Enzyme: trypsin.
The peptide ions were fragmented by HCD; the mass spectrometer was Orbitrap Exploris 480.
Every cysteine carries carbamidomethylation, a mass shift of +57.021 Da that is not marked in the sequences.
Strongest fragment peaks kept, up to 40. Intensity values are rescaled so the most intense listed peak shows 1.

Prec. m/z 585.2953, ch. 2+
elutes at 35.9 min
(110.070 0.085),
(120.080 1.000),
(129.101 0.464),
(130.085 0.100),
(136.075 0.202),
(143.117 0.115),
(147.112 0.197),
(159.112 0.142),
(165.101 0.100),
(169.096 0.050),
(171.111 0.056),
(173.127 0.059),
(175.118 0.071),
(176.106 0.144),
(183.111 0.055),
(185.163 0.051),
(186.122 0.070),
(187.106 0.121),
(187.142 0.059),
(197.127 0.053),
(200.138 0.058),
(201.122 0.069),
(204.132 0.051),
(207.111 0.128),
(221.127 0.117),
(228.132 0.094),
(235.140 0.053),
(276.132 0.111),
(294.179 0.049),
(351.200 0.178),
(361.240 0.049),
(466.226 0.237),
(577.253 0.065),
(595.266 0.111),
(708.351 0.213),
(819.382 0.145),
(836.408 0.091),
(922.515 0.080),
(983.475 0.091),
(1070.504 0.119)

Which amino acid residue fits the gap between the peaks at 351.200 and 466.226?
The gap is 115.026, which matches asparagine (N) with deamidation, residue mass 115.027.

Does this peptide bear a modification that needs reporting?
Yes. What should be reported: deamidation on N7.

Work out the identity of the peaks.
- 147.112: y1 +K
- 294.179: y2 +F
- 351.200: y3 +G
- 466.226: y4 +N[Deamidated]
- 595.266: y5 +E
- 708.351: y6 +L
- 836.408: y7 +Q
- 983.475: y8 +F
- 1070.504: y9 +S
- 187.106: b2 +VS
- 819.382: b7
- 129.101: y1-H2O
- 130.085: y1-NH3
- 577.253: y5-H2O
- 169.096: b2-H2O
- 159.112: a2
- 276.132: int FQ
- 120.080: immonium F

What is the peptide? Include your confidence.
VSFQLEN[Deamidated]GFK (0.98)

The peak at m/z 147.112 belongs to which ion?
m/z 147.112 is due to y1, that is, the last residue (K), charge 1+.

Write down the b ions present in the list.
b2 and b7.

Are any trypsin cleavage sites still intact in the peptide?
Missed cleavages: none.